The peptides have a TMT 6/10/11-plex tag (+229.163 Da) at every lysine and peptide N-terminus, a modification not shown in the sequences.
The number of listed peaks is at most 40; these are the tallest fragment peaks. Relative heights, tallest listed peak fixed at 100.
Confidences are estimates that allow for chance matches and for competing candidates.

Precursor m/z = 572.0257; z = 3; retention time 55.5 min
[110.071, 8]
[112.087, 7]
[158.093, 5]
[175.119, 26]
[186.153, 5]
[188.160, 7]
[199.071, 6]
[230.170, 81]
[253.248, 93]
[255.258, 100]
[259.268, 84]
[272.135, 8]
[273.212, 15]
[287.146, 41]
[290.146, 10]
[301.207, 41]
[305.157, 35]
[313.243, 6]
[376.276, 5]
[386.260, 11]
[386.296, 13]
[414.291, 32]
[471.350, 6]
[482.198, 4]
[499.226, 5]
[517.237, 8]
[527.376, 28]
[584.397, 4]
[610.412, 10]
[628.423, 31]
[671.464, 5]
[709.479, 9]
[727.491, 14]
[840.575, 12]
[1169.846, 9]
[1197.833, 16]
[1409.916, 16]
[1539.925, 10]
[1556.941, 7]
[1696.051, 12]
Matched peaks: {"y1 +R": 175.12, "y2 +D": 290.15, "y4 +P(+15.99)N": 517.24, "b1 +A": 301.21, "b2 +I": 414.29, "b3 +L": 527.38, "b4 +T": 628.42, "b5 +V": 727.49, "b6 +L": 840.58, "b7 +K": 1197.83, "y1-17": 158.09, "y2-18": 272.14, "y4-18": 499.23, "b4-18": 610.41, "b5-18": 709.48, "a1": 273.21, "a2": 386.30, "a7": 1169.85, "LKP(+15.99) internal": 584.40, "TVLK internal": 671.46, "Imm-R-17": 112.09, "whole tag": 230.17}
Peptide call: AILTVLKP(+15.99)NDR
Match confidence: favoured, 75%
Measured neutral mass: 1713.055 Da

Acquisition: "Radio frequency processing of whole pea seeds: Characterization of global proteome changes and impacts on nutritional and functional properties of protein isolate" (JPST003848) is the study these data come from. Origin (species): Lathyrus oleraceus subsp. oleraceus. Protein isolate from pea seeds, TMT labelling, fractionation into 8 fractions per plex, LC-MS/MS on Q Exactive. Sample conditions: material: seed protein isolate. Protease used: trypsin. What were the spectra measured on? Q Exactive.